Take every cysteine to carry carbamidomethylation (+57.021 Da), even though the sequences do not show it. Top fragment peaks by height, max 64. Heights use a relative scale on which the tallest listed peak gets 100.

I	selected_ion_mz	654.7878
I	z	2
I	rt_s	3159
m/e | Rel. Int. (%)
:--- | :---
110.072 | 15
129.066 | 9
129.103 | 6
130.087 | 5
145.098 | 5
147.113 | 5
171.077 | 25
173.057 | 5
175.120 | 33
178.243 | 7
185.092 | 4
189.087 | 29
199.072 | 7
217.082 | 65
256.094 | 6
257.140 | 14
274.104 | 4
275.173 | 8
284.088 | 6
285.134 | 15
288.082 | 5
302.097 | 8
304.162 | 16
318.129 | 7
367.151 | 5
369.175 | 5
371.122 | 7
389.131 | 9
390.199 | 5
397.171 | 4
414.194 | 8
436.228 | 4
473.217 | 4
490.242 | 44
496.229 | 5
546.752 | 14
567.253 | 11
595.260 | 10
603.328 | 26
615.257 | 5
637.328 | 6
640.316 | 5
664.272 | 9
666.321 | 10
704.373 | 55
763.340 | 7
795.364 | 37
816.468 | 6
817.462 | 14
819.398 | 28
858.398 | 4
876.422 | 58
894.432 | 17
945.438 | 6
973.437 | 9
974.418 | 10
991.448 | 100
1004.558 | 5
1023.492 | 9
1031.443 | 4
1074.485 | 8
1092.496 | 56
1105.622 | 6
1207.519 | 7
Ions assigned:
173.06 → N[+0.9840]G internal
175.12 → y1
189.09 → a2
199.07 → b2-18
217.08 → b2
256.09 → TN[+0.9840]G-18 internal
274.10 → TN[+0.9840]G internal
288.08 → N[+0.9840]GD internal
304.16 → y2
318.13 → b3
389.13 → DTN[+0.9840]G internal
473.22 → y3-17
490.24 → y3
496.23 → y8^2+
546.75 → y9^2+
595.26 → y10-18^2+
603.33 → y4
704.37 → y5
819.40 → y6
876.42 → y7
973.44 → y8-18
974.42 → y8-17
991.45 → y8
1074.49 → y9-18
1092.50 → y9
1207.52 → y10
Rank 1: TDTN[+0.9840]GDTLWER [very strong]
Elemental formula: C54H81N15O23
Calculated monoisotopic mass: 1307.5630 Da
Precursor mass error: -1.5 ppm
Bonds covered: 10 of 10
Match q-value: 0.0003
Protein: SLH domain-containing protein (Moth_2145, Q2RGK4)
Residues: 236-246
Taxon: Moorella thermoacetica
Measured neutral mass: 1307.561 Da
Residues the ladder does not order: none

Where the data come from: The analysed material came from Moorella thermoacetica ATCC 39073. Sample conditions: strain: ATCC 39073. Digest: trypsin. Run on Orbitrap Fusion Lumos, fragmented with HCD.